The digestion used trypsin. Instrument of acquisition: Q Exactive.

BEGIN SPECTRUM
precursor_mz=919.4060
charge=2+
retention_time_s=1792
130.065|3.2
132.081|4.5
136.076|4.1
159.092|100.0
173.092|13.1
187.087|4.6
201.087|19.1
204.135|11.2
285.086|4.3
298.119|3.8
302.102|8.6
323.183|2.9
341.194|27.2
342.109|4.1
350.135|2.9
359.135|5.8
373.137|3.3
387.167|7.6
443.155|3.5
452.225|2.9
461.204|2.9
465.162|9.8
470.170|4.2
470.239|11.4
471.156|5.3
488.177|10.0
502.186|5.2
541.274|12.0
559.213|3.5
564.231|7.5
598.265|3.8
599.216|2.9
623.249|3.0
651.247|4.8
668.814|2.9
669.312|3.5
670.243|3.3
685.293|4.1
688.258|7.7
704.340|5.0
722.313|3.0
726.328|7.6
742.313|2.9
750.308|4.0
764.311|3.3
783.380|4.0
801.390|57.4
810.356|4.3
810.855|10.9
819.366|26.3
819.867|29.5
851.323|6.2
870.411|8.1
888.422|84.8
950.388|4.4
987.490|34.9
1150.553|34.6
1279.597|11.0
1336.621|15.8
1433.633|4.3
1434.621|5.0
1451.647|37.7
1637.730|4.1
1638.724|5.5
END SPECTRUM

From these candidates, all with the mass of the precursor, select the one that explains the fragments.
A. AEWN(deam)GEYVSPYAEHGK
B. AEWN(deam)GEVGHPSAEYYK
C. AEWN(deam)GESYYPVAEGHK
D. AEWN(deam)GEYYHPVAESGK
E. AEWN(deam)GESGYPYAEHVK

A, peptide AEWN(deam)GEYVSPYAEHGK. A count of matched b and y ions gives 22 for A, 13 for B, 16 for C, 16 for D and 13 for E.

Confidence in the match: 99%
Peak labels:
- 204.14: y2
- 341.19: y3
- 470.24: y4
- 541.27: y5
- 704.34: y6
- 801.39: y7
- 888.42: y8
- 987.49: y9
- 1150.55: y10
- 1279.60: y11
- 1336.62: y12
- 668.81: y12^2
- 1451.65: y13
- 726.33: y13^2
- 1637.73: y14
- 819.37: y14^2
- 201.09: b2
- 387.17: b3
- 559.21: b5
- 688.26: b6
- 851.32: b7
- 950.39: b8
- 323.18: y3-18
- 452.23: y4-18
- 783.38: y7-18
- 870.41: y8-18
- 1433.63: y13-18
- 1434.62: y13-17
- 810.36: y14-18^2
- 810.86: y14-17^2
- 670.24: b6-18
- 173.09: a2
- 302.10: internal N(deam)GE
- 350.14: internal GEY
- 359.14: internal WN(deam)G
- 461.20: internal PYAE
- 465.16: internal N(deam)GEY
- 488.18: internal EWN(deam)G
- 598.27: internal PYAEH
- 136.08: immonium Y
- 159.09: immonium W
- 669.31: y12^2 iso1
- 819.87: y14^2 iso1
- 1638.72: y14 iso1